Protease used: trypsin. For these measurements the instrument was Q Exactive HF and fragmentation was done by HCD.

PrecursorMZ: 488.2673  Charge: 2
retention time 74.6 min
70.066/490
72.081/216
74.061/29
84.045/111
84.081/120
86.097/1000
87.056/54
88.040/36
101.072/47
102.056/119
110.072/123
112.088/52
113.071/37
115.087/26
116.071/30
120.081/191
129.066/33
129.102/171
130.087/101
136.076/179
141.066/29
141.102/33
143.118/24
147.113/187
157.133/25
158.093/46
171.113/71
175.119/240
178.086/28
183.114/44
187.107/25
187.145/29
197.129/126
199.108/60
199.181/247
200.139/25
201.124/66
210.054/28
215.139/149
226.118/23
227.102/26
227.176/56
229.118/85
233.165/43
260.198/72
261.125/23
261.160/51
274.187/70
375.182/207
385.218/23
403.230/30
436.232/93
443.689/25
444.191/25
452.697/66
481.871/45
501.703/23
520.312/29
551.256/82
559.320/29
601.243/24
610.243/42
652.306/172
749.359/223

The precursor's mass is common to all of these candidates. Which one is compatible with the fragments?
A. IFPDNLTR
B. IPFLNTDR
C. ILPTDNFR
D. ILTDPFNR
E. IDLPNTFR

Which one? C, ILPTDNFR.

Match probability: 0.98
Explained peaks: 70.07 imm. P, 74.06 imm. T, 86.10 imm. L/I, 87.06 imm. N, 88.04 imm. D, 112.09 imm. R-NH3, 120.08 imm. F, 158.09 y1-NH3, 171.11 int PT-CO, 175.12 y1, 199.11 int PT, 199.18 a2, 227.18 b2, 375.18 y6++, 436.23 y3, 551.26 y4, 652.31 y5, 749.36 y6